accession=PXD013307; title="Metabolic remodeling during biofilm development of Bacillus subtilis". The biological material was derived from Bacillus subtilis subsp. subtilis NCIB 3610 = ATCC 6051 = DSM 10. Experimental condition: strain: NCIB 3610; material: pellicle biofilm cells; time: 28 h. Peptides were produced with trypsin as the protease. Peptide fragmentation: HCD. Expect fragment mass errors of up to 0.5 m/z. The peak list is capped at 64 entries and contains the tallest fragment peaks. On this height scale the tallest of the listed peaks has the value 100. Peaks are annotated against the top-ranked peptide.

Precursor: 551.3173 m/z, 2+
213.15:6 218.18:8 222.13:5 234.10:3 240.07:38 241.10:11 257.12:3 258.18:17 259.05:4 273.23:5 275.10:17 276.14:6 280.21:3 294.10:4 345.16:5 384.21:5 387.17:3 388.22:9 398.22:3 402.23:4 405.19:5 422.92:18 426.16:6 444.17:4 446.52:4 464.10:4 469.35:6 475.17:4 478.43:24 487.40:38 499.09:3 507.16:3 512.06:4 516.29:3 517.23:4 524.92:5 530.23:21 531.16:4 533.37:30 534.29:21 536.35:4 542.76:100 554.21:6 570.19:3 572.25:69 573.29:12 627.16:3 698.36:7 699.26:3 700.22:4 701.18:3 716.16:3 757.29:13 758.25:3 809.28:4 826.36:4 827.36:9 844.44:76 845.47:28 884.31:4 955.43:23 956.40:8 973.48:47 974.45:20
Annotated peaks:
218.18	y2 +AK
275.10	y3 +G
388.22	y4 +L
475.17	y5 +S
572.25	y6 +P
757.29	y8 +GK
844.44	y9 +S
422.92	y9++
973.48	y10 +E
487.40	y10++
258.18	b2 +KE
345.16	b3 +S
402.23	b4 +G
530.23	b5 +K
827.36	b8 +PSL
955.43	b10 +GA
257.12	y3-H2O
554.21	y6-H2O
826.36	y9-H2O
240.07	b2-H2O
384.21	b4-H2O
478.43	b10++ or y10-H2O++
531.16	b5 13C
573.29	y6 13C
758.25	y8 13C
845.47	y9 13C
956.40	b10 13C
974.45	y10 13C
Candidates:
* KESGKPSLGAK [99%]
Modified residues: none | Elemental formula: C47H84N14O16 | Monoisotopic mass: 1100.6190 Da | Precursor mass error: +1.0 ppm | Bond coverage: 10 of 10 | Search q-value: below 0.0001 | Protein match: Uncharacterized protein YvlB (yvlB, O34628) | Location: 59-69 | Species: Bacillus subtilis | Residues the ladder does not order: none